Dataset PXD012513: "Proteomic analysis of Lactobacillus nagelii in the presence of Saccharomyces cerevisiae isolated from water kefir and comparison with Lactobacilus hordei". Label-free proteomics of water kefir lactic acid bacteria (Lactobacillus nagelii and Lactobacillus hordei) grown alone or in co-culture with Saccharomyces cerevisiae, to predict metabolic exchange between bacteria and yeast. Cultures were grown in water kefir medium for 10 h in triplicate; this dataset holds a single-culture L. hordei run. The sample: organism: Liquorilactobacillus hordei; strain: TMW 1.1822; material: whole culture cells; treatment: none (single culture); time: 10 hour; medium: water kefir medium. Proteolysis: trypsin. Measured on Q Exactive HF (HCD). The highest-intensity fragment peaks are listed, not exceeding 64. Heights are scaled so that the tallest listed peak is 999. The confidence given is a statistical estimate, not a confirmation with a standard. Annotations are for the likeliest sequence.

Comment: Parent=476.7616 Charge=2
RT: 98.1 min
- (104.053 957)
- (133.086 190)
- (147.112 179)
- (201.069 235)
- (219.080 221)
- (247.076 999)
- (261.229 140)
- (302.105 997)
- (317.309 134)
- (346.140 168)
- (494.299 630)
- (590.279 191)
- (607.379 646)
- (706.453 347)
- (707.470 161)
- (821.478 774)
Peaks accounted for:
  147.112 y1 +K
  494.299 y4 +SFL
  607.379 y5 +I
  706.453 y6 +V
  821.478 y7 +D
  247.076 b2 +MD
  346.140 b3 +V
  219.080 a2
  104.053 imm M
Leading candidate: MDVISFLK (0.99)
Theoretical neutral mass: 951.5099 Da; Error: -1.4 ppm; Share of listed intensity explained: 71%; Bonds covered: 5 of 7; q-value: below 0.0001; Source protein: Beta-1,6-galactofuranosyltransferase (BSQ49_09090, A0A3Q8CXY9); Taxon: Liquorilactobacillus hordei